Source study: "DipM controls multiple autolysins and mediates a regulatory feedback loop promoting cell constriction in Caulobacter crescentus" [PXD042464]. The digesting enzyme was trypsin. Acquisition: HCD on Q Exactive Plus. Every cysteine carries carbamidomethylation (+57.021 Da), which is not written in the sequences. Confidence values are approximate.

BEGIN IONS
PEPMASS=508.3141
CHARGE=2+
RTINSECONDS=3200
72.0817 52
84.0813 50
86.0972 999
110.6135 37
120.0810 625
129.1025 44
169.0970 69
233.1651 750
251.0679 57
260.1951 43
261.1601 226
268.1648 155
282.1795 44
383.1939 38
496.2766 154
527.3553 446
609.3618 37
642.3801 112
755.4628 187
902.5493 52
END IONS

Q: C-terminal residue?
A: K (lysine).

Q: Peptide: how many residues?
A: 9 amino acid residues.

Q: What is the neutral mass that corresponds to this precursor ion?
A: It is 1014.614 Da, since (m/z − 1.00728) × 2 gives that value.

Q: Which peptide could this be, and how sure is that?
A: LFIDPAVLK (confidence 99%)

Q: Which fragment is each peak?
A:
260.1951: y(2)
527.3553: y(5)
642.3801: y(6)
755.4628: y(7)
902.5493: y(8)
261.1601: b(2)
129.1025: y(1)-H2O
233.1651: a(2)
169.0970: PA internal
268.1648: PAV internal
383.1939: DPAV internal
72.0817: imm. V
84.0813: imm. K-NH3
86.0972: imm. L/I
120.0810: imm. F

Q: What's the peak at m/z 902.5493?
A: The ion at m/z 902.5493 is y(8), corresponding to the last 8 residues (FIDPAVLK), charge 1+.

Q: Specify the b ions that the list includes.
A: b2.